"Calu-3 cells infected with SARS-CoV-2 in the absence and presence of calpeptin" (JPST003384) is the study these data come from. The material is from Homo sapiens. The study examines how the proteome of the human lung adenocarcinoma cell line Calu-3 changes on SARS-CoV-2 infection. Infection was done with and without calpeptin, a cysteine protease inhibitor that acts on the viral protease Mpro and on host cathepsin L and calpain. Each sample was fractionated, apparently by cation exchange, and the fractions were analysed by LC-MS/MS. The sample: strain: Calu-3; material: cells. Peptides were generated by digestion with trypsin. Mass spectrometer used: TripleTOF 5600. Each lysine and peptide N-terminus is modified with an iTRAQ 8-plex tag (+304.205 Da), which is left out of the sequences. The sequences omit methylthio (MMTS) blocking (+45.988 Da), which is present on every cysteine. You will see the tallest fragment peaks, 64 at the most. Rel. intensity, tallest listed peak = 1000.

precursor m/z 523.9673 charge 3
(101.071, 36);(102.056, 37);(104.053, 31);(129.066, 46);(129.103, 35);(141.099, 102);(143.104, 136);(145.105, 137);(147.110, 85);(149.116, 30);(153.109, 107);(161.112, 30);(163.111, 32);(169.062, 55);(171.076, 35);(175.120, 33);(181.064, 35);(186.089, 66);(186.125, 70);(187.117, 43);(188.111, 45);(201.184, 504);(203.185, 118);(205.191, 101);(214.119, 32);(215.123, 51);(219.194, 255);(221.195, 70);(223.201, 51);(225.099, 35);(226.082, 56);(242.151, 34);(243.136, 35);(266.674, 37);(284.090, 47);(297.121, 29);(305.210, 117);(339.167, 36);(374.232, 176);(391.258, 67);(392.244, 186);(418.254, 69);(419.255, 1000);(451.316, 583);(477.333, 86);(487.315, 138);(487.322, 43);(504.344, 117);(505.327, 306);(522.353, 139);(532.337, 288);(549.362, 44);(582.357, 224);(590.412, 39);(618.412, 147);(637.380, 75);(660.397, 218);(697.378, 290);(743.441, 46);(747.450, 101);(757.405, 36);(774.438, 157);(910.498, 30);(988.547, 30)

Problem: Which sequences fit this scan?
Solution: NLQNVDMK
Est. probability: 0.99
Alternative assignments: -

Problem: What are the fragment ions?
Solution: 101.071 -> imm Q, 104.053 -> imm M, 186.125 -> internal NV-CO, 214.119 -> internal NV, 242.151 -> internal LQ, 305.210 -> intact tag, 391.258 -> a(1), 419.255 -> b(1), 451.316 -> y(1), 504.344 -> a(2), 532.337 -> b(2), 582.357 -> y(2), 660.397 -> b(3), 697.378 -> y(3), 757.405 -> b(4)-NH3, 774.438 -> b(4), 910.498 -> y(5)

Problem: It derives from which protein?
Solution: CD44 antigen (CD44, P16070), residues 732 to 739.

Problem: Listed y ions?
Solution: y1, y2, y3 and y5.